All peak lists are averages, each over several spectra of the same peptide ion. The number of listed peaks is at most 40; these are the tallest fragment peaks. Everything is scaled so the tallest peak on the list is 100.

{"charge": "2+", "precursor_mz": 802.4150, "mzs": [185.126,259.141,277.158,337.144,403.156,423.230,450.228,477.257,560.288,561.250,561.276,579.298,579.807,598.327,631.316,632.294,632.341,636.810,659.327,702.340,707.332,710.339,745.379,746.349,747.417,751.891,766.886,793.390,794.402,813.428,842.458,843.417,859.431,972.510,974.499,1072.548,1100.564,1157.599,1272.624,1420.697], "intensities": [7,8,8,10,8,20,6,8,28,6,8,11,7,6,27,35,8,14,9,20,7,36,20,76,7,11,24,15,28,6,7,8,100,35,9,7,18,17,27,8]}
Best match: ALFDGQLLDAHFTR (almost certain, 99%)
Mods: none
Chemical formula: C73H110N20O21
Calculated monoisotopic mass: 1602.8154 Da
Matched intensity: 73%
Backbone bonds with an ion: 11 of 13
Annotated peaks: [(185.126, "b2"), (259.141, "y2-NH3"), (423.230, "y3"), (560.288, "y4"), (579.298, "y10^2"), (579.807, "y10^2+i"), (631.316, "y5"), (632.294, "b6"), (636.810, "y11^2"), (710.339, "y12^2"), (745.379, "b7"), (746.349, "y6"), (766.886, "y13^2"), (793.390, "precursor-H2O^2"), (859.431, "y7"), (972.510, "y8"), (1100.564, "y9"), (1157.599, "y10"), (1272.624, "y11")]

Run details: The specimen is from Zea mays. The peptide ions were fragmented by CID.